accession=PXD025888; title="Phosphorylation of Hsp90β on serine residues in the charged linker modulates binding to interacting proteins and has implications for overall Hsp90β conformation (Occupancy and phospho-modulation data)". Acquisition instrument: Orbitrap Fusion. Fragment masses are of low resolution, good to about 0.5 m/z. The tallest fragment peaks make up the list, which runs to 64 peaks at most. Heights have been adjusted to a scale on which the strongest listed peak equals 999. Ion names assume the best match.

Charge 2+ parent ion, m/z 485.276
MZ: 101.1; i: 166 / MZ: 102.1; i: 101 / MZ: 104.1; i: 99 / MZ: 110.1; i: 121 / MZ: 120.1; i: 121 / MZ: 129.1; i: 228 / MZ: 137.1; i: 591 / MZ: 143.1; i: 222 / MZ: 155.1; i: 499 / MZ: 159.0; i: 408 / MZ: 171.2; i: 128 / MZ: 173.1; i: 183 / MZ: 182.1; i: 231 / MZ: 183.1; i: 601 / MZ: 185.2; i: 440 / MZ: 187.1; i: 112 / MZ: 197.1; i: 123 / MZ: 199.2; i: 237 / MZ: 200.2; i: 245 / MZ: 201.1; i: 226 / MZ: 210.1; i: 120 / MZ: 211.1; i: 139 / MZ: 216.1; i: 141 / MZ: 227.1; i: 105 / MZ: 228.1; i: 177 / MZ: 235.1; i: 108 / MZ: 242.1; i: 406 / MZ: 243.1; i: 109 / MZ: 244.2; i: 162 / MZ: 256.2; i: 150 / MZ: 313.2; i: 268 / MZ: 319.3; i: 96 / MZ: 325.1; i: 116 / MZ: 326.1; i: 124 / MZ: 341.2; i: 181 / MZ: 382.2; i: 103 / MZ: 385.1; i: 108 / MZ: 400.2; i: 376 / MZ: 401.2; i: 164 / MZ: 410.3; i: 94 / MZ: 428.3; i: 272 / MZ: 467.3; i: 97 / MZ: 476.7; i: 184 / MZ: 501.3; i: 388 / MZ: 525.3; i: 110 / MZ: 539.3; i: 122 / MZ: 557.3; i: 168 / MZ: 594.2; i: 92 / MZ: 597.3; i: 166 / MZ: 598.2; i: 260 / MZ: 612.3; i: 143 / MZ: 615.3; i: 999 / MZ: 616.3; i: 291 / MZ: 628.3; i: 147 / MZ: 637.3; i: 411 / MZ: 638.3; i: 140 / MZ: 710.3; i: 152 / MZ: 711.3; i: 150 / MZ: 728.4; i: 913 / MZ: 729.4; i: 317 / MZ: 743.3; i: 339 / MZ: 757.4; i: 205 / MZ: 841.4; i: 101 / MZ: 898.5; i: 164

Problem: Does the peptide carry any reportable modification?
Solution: The answer is yes: a heavy SILAC label on K10.

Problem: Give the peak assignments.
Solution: y1 +K[Label:13C(6)15N(2)] (155.1); y2 +T (256.2); y3 +G (313.2); y4 +S (400.2); y5 +T (501.3); y6 +N (615.3); y7 +L (728.4); y8 +L (841.4); y9 +G (898.5); b2 +AG (129.1); b3 +L (242.1); y1-H2O (137.1); y4-H2O (382.2); y6-H2O (597.3); y6-NH3 (598.2); a2 (101.1); y6 isotope (616.3); y7 isotope (729.4)

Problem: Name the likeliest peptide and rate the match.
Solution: AGLLNTSGTK[Label:13C(6)15N(2)]
Reliability: 99%

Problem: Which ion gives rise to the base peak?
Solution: That's y6 at m/z 615.3, in other words the last 6 residues (NTSGTK), charge 1+.